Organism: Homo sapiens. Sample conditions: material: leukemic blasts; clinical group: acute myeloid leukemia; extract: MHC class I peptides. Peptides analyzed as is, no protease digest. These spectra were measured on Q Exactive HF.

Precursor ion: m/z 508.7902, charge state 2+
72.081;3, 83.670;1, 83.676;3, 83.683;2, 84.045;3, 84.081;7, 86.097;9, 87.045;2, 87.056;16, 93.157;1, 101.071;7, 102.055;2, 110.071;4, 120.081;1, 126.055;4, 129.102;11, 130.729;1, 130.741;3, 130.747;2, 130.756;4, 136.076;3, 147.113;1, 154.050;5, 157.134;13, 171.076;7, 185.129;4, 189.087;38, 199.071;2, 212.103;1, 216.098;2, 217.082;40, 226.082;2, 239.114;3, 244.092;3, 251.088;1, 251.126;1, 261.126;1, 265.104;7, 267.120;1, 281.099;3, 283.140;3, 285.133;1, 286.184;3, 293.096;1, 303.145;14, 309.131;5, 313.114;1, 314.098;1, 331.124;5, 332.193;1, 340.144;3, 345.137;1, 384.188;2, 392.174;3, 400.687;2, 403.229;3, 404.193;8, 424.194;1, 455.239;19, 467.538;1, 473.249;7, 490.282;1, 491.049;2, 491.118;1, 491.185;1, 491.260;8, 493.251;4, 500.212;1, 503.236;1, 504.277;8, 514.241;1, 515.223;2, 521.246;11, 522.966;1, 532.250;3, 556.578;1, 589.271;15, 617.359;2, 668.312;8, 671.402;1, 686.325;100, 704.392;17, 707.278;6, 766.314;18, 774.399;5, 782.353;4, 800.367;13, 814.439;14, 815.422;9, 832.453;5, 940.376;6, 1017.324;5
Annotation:
y(1)+ +K	147.113
y(3)+ +GQ	332.193
y(4)+ +A	403.229
y(5)+ +T	504.277
y(6)+ +I	617.359
y(7)+ +S	704.392
y(8)+ +Q	832.453
b(2)+ +AL	185.129
y(1)-H2O+	129.102
y(8)-H2O+	814.439
y(8)-NH3+	815.422
a(2)+	157.134
imm. Q-NH3	84.045
imm. K-NH3	84.081
imm. L/I	86.097
imm. Q	101.071
Proposed peptides:
#1 ALQSITAGQK | 90%
Modified residues: none
Theoretical neutral mass: 1015.5662 Da
Mass error: -0.4 ppm
Explained intensity: 19%
Bonds covered: 7 of 9
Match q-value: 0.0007
Organism: Homo sapiens
Neutral mass: 1015.566 Da
Order not shown by the fragments: A1-L2, G8-Q9